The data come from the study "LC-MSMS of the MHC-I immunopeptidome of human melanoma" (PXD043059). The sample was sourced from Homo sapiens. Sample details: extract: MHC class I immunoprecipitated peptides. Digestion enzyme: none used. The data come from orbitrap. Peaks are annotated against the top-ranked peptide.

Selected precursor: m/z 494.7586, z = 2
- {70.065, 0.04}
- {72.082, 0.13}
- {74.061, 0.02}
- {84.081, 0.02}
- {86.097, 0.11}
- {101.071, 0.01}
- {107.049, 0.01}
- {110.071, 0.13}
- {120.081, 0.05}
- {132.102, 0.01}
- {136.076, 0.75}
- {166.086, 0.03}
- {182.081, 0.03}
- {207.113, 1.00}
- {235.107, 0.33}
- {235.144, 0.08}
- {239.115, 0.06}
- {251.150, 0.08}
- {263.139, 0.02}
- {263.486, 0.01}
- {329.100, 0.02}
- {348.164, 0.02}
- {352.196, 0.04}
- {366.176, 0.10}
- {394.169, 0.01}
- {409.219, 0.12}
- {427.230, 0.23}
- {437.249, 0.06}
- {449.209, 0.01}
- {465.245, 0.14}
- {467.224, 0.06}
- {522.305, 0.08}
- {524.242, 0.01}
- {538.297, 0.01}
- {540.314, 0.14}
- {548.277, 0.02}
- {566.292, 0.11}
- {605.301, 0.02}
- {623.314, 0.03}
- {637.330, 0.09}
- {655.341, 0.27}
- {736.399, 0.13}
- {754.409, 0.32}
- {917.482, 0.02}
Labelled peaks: 72.08 is imm. V; 74.06 is imm. T; 86.10 is imm. L/I; 110.07 is imm. H; 132.10 is y1; 136.08 is imm. Y; 207.11 is a2; 235.11 is b2; 235.14 is internal-YV-CO; 239.12 is internal-HT; 251.15 is internal-IH; 263.14 is internal-YV; 352.20 is internal-IHT; 366.18 is internal-DIH; 409.22 is y4-H2O; 427.23 is y4; 465.25 is internal-VDIH; 467.22 is internal-DIHT; 522.31 is y5-H2O; 540.31 is y5; 637.33 is y6-H2O; 655.34 is y6; 736.40 is y7-H2O; 754.41 is y7
Sequence: AYVDIHTGL
Probability correct: 99%
Alternative assignments: -
Modifications: none | Formula: C45H69N11O14 | Calculated monoisotopic mass: 987.5025 Da | Precursor mass error: +0.1 ppm | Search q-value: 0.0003 | Organism: Homo sapiens | Measured neutral mass: 987.503 Da | Order taken from the database: A1-Y2, H6-G8